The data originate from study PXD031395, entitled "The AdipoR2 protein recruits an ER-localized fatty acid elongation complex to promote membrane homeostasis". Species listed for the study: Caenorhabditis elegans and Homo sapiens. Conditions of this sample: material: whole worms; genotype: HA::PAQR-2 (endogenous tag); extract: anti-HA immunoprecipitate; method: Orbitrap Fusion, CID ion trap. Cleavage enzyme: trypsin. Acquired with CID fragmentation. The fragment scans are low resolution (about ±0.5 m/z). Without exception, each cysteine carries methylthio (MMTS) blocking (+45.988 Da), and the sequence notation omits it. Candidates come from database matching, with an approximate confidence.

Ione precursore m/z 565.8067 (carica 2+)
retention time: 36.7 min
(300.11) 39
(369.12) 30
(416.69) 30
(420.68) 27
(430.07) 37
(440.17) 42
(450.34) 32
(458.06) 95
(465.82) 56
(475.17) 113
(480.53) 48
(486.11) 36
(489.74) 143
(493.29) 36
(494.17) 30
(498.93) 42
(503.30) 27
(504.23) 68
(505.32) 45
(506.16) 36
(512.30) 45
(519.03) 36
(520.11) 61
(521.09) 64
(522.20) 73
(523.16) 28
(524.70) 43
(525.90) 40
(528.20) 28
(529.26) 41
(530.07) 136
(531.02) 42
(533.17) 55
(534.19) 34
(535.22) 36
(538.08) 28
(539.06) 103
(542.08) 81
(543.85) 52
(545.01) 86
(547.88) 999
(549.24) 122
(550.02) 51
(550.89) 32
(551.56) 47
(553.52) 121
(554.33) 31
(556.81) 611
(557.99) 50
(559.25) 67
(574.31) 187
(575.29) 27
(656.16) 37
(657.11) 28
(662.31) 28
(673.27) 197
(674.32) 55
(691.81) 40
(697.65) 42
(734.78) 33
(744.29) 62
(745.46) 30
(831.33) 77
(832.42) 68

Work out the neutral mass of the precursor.
The expression (m/z − 1.00728) × 2 evaluates to 1129.599 Da.

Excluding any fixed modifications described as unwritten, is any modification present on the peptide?
Negative.

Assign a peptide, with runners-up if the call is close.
{"LGESAVVDNVK": "99%"}

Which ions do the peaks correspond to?
b3 300.11, b4-H2O 369.12, b5-H2O 440.17, b5 458.06, y4 475.17, prec-H2O²⁺ 556.81, y5 574.31, y5 13C 575.29, y6 673.27, y6 13C 674.32, y7 744.29, y7 13C 745.46, y8 831.33

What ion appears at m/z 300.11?
The peak at m/z 300.11 is the ion b3, which here means the first 3 residues (LGE), charge 1+.

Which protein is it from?
Abnormal cell migration protein 18-like fibronectin type I domain-containing protein (CELE_R05A10.1, H2L2J0, Caenorhabditis elegans), residues 93 to 103.

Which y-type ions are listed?
y4, y5, y6, y7 and y8.